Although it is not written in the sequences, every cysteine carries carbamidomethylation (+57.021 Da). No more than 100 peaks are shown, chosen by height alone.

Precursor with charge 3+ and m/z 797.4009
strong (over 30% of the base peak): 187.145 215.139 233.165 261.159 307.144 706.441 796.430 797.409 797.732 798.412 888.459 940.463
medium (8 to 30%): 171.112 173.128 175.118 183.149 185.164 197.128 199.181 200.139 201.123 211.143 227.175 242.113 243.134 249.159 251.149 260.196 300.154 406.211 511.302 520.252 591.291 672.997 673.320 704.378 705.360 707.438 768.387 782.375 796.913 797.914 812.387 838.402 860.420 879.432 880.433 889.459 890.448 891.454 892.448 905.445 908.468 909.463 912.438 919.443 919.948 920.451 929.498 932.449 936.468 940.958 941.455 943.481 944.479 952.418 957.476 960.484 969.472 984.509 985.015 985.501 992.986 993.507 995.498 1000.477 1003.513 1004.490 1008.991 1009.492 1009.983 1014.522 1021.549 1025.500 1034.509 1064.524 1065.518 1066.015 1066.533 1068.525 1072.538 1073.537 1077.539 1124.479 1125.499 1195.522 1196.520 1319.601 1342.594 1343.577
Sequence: FIIHGFIDKGEENWLANVCK
Confidence in the match: confident
PTMs: only the fixed ones | Molecular formula: C110H164N28O30S | Theoretical neutral mass: 2389.1889 Da | Mass error: -3.4 ppm | Intensity explained: 26% | Cleavages seen: 12 of 19 | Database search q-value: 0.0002 | From protein: Pancreatic triacylglycerol lipase (PNLIP, P16233) | Position in protein: 89-108 | Residues whose order the peaks leave open: F1-I2, G5-F6, I7-K9, G10-E12, C19-K20
Identified fragments: 307.144 y2; 406.211 y3; 520.252 y4; 591.291 y5; 704.378 y6; 890.448 y7; 1004.490 y8; 1319.601 y11; 838.402 y14 2+; 940.463 y16 2+; 1008.991 y17 2+; 1065.518 y18 2+; 261.159 b2; 511.302 b4; 992.986 b17 2+; 1000.477 y17-NH3 2+; 891.454 b15-H2O 2+; 233.165 a2; 940.958 y16 2+ isotope; 941.455 y16 2+ 2nd isotope; 1009.492 y17 2+ isotope; 1066.015 y18 2+ isotope

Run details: Enzyme: trypsin.